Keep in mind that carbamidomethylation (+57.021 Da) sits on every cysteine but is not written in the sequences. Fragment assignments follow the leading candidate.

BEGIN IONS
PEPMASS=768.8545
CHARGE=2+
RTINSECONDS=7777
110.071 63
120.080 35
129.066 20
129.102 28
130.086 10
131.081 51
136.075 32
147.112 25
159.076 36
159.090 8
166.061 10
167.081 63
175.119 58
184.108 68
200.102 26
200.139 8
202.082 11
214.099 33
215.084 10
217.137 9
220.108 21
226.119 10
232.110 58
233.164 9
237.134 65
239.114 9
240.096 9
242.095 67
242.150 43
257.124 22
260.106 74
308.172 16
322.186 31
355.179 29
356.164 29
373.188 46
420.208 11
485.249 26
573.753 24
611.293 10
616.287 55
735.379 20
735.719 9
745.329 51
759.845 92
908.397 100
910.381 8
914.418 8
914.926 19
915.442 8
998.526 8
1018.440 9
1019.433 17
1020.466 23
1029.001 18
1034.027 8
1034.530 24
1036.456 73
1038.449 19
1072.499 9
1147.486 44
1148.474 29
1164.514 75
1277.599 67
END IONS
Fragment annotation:
120.080  immonium F
136.075  immonium Y
175.119  y1
232.110  a2
242.095  b2-H2O
242.150  int. IQ
257.124  int. QQ
260.106  b2
322.186  y2
355.179  b3-H2O
356.164  b3-NH3
373.188  b3
485.249  y3
573.753  y8-H2O^2
611.293  b5-H2O
616.287  y4
745.329  y5
759.845  parent-H2O^2
908.397  y6
1018.440  y7-H2O
1019.433  y7-NH3
1036.456  y7
1147.486  y8-NH3
1164.514  y8
1277.599  y9
Interpretation: QMIQQYEMYFR
Confidence: 0.99
Modifications: none; Elemental formula: C69H101N17O19S2; Precursor mass error: +2.8 ppm; Backbone bonds with an ion: 9 of 10; Protein match: Chromodomain-helicase-DNA-binding protein 9 (CHD9, Q3L8U1); Organism: Homo sapiens; Measured neutral mass: 1535.694 Da

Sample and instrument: The sample comes from Homo sapiens. Nuclear extracts incubated with immobilised DNA baits; on-bead digestion, direct dimethyl labeling (forward/reverse swap) or label-free; nuclear proteomes by FASP with SAX fractionation and UPS2 spike-in; Q Exactive LC-MS/MS. The peptides come from proteins digested with trypsin. Fragmentation method: HCD.